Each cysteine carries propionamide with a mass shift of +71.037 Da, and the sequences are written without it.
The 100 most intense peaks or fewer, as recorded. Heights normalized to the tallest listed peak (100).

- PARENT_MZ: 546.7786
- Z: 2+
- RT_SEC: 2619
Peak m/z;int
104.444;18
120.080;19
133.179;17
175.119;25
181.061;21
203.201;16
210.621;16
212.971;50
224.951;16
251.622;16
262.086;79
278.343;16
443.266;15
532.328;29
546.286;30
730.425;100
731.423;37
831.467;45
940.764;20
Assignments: 120.080 is immonium F, 175.119 is y1, 262.086 is b2, 532.328 is y4, 730.425 is y6, 731.423 is y6 isotope, 831.467 is y7
Candidate: NM(+15.99)TPTPFLR
Posterior probability: 0.99
Lower-ranked matches: none in contention
Mods: oxidation on M2
Calculated mass: 1091.5434 Da
Bond coverage: 4 of 8
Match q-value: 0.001
Organism: Bos taurus

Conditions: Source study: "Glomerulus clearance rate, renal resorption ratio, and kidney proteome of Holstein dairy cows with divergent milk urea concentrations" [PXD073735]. Sample organism: Bos taurus. Sample conditions: strain: German Holstein; material: kidney cortex and medulla; medium: total mixed ration, 15% crude protein. The proteins underwent trypsin digestion. Spectra were acquired on Q Exactive HF.